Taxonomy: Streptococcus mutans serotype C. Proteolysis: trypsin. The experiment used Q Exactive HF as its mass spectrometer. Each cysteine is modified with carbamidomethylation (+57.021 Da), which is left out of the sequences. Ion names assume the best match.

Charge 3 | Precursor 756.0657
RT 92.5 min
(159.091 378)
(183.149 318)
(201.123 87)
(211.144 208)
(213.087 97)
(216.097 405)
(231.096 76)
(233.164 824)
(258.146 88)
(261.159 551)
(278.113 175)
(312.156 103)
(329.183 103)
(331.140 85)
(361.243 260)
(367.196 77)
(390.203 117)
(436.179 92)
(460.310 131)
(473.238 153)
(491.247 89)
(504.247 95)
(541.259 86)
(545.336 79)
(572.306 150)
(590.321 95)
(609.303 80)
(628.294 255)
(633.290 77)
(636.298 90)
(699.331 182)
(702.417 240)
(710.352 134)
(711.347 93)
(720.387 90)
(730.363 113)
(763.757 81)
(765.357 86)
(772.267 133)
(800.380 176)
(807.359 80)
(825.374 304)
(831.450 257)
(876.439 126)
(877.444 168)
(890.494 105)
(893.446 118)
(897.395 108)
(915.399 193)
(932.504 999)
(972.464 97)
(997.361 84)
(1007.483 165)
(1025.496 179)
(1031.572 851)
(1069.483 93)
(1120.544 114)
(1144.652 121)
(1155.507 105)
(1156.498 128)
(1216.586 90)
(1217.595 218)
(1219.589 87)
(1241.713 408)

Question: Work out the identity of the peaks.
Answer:
361.243,y3 +TLK
460.310,y4 +V
702.417,y6 +NQ
831.450,y7 +E
932.504,y8 +T
1031.572,y9 +V
1144.652,y10 +L
1241.713,y11 +P
261.159,b2 +FI
390.203,b3 +E
491.247,b4 +T
590.321,b5 +V
1025.496,b9
473.238,b4-H2O
572.306,b5-H2O
730.363,b7-H2O
893.446,b8-H2O
1007.483,b9-H2O
233.164,a2
183.149,PL-CO internal
201.123,TV internal
211.144,PL internal
213.087,ET-H2O internal
231.096,ET internal
258.146,TVG internal
278.113,YN internal
329.183,QVT internal
436.179,GTYN internal

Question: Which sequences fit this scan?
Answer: FIETVGTYNPLVTENQVTLK (probable)

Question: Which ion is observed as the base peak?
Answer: m/z 932.504 corresponds to y8, i.e. the last 8 residues (TENQVTLK), charge 1+.

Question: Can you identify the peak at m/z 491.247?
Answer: m/z 491.247 is labelled b4, which refers to the first 4 residues (FIET), charge 1+.

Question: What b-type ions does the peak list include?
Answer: b2, b3, b4, b5 and b9.